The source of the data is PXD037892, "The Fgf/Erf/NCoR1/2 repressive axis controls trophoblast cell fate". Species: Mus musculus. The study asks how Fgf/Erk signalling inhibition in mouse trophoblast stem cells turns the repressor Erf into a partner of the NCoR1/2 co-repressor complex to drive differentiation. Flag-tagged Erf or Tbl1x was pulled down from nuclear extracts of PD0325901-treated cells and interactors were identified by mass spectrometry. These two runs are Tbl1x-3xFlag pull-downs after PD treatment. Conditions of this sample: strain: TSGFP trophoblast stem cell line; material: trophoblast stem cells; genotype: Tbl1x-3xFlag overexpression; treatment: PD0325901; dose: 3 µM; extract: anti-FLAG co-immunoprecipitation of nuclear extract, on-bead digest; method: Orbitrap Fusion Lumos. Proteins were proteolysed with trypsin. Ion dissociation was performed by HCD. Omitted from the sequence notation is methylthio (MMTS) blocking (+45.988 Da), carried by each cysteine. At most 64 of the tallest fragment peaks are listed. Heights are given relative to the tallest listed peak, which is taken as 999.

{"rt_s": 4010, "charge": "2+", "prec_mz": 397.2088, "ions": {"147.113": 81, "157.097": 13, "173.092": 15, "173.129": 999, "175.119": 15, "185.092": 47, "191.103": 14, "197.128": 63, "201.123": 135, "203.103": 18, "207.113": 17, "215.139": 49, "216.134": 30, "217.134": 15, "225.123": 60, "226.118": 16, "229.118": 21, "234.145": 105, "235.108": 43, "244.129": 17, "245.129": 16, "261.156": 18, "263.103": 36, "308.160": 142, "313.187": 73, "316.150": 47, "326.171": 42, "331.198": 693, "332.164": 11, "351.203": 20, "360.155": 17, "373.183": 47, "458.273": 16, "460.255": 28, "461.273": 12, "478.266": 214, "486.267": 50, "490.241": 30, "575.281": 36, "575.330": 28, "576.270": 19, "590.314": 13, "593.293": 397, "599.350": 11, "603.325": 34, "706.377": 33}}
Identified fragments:
* 147.113 = y1
* 234.145 = y2
* 331.198 = y3
* 478.266 = y4
* 593.293 = y5
* 706.377 = y6
* 201.123 = b2
* 316.150 = b3
* 216.134 = y2-H2O
* 313.187 = y3-H2O
* 460.255 = y4-H2O
* 575.281 = y5-H2O
* 576.270 = y5-NH3
* 173.129 = a2
* 157.097 = int. PS-CO
* 185.092 = int. PS
* 217.134 = int. FP-CO
* 229.118 = int. LD
* 235.108 = int. DF-CO
* 245.129 = int. FP
* 263.103 = int. DF
* 360.155 = int. DFP
Ranking:
- SLDFPSK | 0.99
Modified residues: none
Chemical formula: C36H56N8O12
Theoretical neutral mass: 792.4018 Da
Cleavages seen: 6 of 6
Protein match: Ankyrin repeat domain-containing protein 11 (Ankrd11, E9Q4F7)
Stretches of unproven order: none